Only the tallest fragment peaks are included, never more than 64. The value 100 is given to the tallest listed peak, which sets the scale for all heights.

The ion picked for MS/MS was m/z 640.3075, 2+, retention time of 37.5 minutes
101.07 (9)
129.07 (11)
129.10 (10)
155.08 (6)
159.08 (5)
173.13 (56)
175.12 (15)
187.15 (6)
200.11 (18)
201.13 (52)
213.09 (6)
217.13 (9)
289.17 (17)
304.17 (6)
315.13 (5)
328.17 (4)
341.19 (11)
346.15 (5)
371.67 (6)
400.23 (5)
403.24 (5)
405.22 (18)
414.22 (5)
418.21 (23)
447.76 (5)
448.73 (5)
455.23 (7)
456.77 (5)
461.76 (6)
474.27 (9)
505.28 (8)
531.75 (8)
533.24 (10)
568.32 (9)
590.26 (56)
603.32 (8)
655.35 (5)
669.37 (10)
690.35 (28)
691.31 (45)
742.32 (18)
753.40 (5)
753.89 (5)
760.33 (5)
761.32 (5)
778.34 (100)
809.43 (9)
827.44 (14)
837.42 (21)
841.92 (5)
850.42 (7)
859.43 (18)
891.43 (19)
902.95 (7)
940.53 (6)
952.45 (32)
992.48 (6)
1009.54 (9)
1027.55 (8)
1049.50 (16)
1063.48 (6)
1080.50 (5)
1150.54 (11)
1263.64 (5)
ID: AGAQDFSEAVER
How sure: very high
Modified residues: none
Chemical formula: C53H82N16O21
Monoisotopic mass: 1278.5840 Da
Error: +12.8 ppm
Explained intensity: 28%
Backbone bonds with an ion: 10 of 11
Protein: Transcription-repair-coupling factor (mfd, A0AAW9JMN0)
Protein's organism: Carnobacterium maltaromaticum
Precursor neutral mass: 1278.600 Da
Fragment assignments: a2 (101.07), b2 (129.07), y1 (175.12), b3 (200.11), y2 (304.17), int AQD (315.13), b4 (328.17), y3 (403.24), y4 (474.27), y9-H2O(2+) (531.75), b6 (590.26), y5 (603.32), y6 (690.35), y7 (837.42), y8 (952.45), y9-NH3 (1063.48), y9 (1080.50)

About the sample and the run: The digestion used trypsin. Data were collected with HCD fragmentation on Q Exactive HF-X.